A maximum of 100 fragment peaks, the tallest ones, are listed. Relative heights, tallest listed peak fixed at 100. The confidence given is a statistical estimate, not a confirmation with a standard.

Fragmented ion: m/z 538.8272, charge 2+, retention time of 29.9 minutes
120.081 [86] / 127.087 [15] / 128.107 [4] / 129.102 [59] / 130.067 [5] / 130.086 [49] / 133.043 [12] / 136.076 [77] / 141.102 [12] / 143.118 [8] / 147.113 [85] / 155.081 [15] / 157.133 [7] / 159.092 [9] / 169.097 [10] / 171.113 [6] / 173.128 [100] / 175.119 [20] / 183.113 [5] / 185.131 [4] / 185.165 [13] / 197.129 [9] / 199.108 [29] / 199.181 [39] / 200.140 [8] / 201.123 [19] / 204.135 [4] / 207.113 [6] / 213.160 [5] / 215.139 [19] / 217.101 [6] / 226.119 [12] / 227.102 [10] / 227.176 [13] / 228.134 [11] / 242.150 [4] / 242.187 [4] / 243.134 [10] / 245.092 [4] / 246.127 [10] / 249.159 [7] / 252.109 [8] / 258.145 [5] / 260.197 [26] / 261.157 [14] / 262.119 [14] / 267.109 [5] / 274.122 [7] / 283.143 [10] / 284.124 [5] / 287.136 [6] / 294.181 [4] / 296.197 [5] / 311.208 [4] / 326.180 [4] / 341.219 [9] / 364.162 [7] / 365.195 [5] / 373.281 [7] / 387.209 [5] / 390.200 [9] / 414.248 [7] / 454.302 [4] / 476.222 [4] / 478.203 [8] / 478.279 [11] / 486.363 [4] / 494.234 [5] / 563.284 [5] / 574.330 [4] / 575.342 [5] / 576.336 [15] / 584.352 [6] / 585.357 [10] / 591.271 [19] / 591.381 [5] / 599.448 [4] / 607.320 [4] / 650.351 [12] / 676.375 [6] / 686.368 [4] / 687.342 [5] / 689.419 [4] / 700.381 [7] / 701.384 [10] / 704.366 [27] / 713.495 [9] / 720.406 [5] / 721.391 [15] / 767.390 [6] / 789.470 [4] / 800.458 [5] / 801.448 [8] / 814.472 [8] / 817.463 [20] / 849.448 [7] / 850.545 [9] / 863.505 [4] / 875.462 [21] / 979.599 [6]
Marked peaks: 147.113 (y1) | 129.102 (y1-H2O) | 130.086 (y1-NH3) | 199.108 (a2) | 704.366 (b6) | 260.197 (y2) | 817.463 (b7) | 478.279 (internal HNLL) | 227.102 (b2) | 713.495 (y6) | 341.219 (internal NLL) | 850.545 (y7) | 478.203 (b4) | 364.162 (b3) | 373.281 (y3) | 979.599 (y8) | 676.375 (a6) | 365.195 (internal HNL) | 687.342 (b6-NH3) | 494.234 (internal EHNL) | 454.302 (internal NLLL) | 686.368 (b6-H2O) | 242.187 (y2-H2O) | 486.363 (y4) | 599.448 (y5)
Assignment: PEHNLLLIK
Chance of being right: 0.99
Runners-up: none
Mods: none; Error: +0.8 ppm; Bonds covered: 8 of 8; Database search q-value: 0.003

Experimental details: The digesting enzyme was trypsin. Instrument: Q Exactive HF (fragmentation by HCD).